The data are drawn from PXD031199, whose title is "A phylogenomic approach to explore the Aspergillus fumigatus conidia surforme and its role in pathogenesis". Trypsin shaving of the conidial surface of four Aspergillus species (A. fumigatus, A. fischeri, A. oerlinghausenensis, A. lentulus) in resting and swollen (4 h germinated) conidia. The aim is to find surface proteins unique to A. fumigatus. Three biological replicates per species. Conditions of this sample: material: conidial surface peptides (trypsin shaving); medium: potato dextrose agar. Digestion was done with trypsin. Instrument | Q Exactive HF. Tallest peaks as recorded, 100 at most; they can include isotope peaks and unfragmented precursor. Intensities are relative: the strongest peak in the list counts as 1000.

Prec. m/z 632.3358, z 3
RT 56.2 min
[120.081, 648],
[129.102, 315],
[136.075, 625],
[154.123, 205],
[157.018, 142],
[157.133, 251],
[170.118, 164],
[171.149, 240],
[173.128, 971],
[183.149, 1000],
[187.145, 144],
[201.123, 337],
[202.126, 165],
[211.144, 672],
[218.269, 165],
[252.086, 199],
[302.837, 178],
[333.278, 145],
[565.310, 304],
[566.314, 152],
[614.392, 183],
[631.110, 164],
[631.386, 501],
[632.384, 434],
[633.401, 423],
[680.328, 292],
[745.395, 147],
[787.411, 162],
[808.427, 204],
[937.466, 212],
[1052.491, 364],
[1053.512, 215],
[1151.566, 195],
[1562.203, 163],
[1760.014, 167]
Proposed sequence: SLPLLGYVDEKDQVYR (prob. 90%)
Mods: none | Molecular formula: C86H135N21O27 | Theoretical neutral mass: 1893.9836 Da | Error: +1.0 ppm | Intensity explained: 34% | Cleavages seen: 7 of 15 | Specificity: one end was not made by the enzyme | Stretches of unproven order: S1-L2, P3-Y7, Q13-R16
Identified fragments:
m/z 136.075: immonium Y
m/z 173.128: a2
m/z 201.123: b2
m/z 565.310: y4
m/z 566.314: y4 isotope
m/z 680.328: y5
m/z 808.427: y6
m/z 937.466: y7
m/z 1052.491: y8
m/z 1151.566: y9